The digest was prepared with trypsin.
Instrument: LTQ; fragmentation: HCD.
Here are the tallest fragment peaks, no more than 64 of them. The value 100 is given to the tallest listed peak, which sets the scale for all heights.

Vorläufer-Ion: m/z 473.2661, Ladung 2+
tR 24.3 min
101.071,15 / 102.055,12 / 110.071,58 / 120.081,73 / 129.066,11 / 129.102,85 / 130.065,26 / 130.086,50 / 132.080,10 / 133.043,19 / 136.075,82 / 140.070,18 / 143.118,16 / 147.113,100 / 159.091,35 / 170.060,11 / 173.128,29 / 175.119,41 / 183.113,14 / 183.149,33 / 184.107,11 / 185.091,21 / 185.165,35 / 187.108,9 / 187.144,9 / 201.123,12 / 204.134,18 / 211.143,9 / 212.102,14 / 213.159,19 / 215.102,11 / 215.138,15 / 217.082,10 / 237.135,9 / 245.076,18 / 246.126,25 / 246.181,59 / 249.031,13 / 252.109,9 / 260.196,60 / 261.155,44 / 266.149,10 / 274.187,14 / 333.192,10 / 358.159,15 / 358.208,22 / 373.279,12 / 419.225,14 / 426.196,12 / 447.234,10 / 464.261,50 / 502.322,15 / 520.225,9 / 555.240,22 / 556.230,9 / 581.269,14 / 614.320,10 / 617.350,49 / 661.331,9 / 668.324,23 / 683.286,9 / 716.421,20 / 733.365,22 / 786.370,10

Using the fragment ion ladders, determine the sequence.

A neutral mass of 944.518 Da follows from the precursor at m/z 473.2661 with charge 2+.

Stepping through the y ions from the C-terminus, beginning from water plus a proton (19.018):
y1 147.113: +128.095 = K
y2 260.196: +113.083 = L/I
y3 373.279: +113.083 = L/I
y4 502.322: +129.043 = E
y5 617.350: +115.028 = D
y6 716.421: +99.071 = V
What remains between the final y ion and the whole peptide (MH+)? 229.10 = a gap consistent with Q + T

The steps fix <gap 229.10>VDELLK, where a mass stands for residues that they leave open. Read L as L or I.

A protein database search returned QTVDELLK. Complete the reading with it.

QT accounts for the 229.10 gap (calc. 229.106).
Peptide mass: 944.518 Da (calculated).

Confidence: 0.99
Fragment ions: a1 101.071, immonium E 102.055, y1-H2O 129.102, y1-NH3 130.086, y1 147.113, b2-H2O 212.102, y2 260.196, int(DEL) 358.159, y3 373.279, b4-H2O 426.196, precursor-H2O++ 464.261, y4 502.322, b5-H2O 555.240, y5 617.350, b6-H2O 668.324, y6 716.421